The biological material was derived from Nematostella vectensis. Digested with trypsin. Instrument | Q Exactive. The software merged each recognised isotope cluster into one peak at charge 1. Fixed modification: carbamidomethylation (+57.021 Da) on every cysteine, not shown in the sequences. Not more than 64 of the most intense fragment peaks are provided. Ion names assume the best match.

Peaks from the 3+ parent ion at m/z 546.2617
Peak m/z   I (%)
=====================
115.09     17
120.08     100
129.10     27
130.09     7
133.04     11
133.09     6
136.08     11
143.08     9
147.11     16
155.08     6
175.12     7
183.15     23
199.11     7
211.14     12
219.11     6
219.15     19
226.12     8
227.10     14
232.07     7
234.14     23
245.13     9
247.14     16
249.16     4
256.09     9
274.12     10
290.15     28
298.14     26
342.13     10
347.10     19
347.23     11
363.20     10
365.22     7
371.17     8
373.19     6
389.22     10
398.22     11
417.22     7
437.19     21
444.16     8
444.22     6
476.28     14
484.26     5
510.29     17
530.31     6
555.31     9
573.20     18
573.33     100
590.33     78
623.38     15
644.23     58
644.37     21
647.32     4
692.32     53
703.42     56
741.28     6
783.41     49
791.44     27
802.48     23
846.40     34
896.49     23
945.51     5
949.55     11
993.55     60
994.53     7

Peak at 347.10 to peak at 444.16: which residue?
The difference is 97.06, which corresponds to proline (P), residue mass 97.05.

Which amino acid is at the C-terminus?
Lysine [K].

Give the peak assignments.
129.10  y1-H2O
130.09  y1-NH3
133.04  imm C(cam)
136.08  imm Y
147.11  y1
232.07  b2
234.14  y2
298.14  internal PEA
342.13  internal DPE
347.10  b3
347.23  y3
371.17  internal PLC
437.19  internal CLY
444.16  b4
484.26  internal PLCL
510.29  y4
573.20  b5
623.38  y5
644.23  b6
647.32  internal PLCLY
741.28  b7
783.41  y6
896.49  y7
993.55  y8

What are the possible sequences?
ACDPEAPLCLYISK
Estimated confidence: high, 99%
Could also be: none close

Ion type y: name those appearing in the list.
y1, y2, y3, y4, y5, y6, y7 and y8.

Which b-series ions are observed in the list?
b2, b3, b4, b5, b6 and b7.